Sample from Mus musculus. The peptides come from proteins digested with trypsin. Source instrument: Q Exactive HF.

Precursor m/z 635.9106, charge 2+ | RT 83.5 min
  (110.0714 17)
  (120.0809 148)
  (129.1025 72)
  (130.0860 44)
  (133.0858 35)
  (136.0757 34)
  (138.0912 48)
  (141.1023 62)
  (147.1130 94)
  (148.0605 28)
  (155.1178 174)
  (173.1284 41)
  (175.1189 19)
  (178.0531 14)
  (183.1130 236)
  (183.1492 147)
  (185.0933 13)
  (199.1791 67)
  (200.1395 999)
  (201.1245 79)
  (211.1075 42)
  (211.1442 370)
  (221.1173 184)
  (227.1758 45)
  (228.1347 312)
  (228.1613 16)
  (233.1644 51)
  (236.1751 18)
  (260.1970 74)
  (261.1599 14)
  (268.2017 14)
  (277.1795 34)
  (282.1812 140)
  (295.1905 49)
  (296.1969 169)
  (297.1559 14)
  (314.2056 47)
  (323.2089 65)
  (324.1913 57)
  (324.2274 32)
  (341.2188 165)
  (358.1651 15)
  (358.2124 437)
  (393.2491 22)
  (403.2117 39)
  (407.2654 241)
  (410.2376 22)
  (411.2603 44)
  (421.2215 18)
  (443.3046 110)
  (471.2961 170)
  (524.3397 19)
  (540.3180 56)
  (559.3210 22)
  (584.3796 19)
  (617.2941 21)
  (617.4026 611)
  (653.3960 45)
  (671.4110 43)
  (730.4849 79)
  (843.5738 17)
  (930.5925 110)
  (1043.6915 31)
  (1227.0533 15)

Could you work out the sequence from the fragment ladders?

Converting the precursor at m/z 635.9106 (2+) to neutral mass gives 1269.807 Da.

From the C-terminus, the y series, with water plus one proton (19.018) as its origin:
y1 147.1130: +128.0952 = K
y2 260.1970: +113.0840 = L/I
y3 407.2654: +147.0684 = F
y5 617.4026: +210.1372 = a gap consistent with L/I + P
y6 730.4849: +113.0823 = L/I
y7 843.5738: +113.0889 = L/I
y9 1043.6915: +200.1177 = a gap consistent with L/I + S, or T + V
Whole peptide (MH+) minus the last y ion: 227.12 = a gap consistent with A + R, or L/I + N, or Q + V

b ladder from the N-terminus, baseline proton = 1.007:
b2 228.1347: +227.1274 = a gap consistent with A + R, or L/I + N, or Q + V
b3 341.2188: +113.0841 = L/I

From b 341.2188, y 843.5738 and the neutral mass: 87.03 = S

From these steps alone: [gap 227.1274]LSLL[gap 210.1372]FLK. L = Leu or Ile.

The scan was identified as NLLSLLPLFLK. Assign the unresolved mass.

227.1274 Da is NL, whose residues add up to 227.127.
210.1372 Da is PL, whose residues add up to 210.137.
Total: 1269.806 Da calculated, 1269.807 Da from the precursor.

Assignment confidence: 99%
Fragment assignments:
* 120.08 = imm. F
* 129.10 = y(1)-H2O
* 130.09 = y(1)-NH3
* 147.11 = y(1)
* 173.13 = int(LS-CO)
* 183.11 = int(LS-H2O)
* 183.15 = int(LP-CO)
* 199.18 = int(LL-CO)
* 200.14 = a(2)
* 201.12 = int(LS)
* 211.11 = b(2)-NH3
* 211.14 = int(LP)
* 227.18 = int(LL)
* 228.13 = b(2)
* 233.16 = int(LF-CO)
* 260.20 = y(2)
* 261.16 = int(LF)
* 296.20 = int(LLS-H2O)
* 314.21 = int(LLS)
* 323.21 = b(3)-H2O
* 324.19 = b(3)-NH3
* 324.23 = int(LLP)
* 341.22 = b(3)
* 358.21 = int(PLF)
* 407.27 = y(3)
* 410.24 = b(4)-H2O
* 411.26 = int(SLLP)
* 471.30 = int(LPLF)
* 617.40 = y(5)
* 730.48 = y(6)
* 843.57 = y(7)
* 1043.69 = y(9)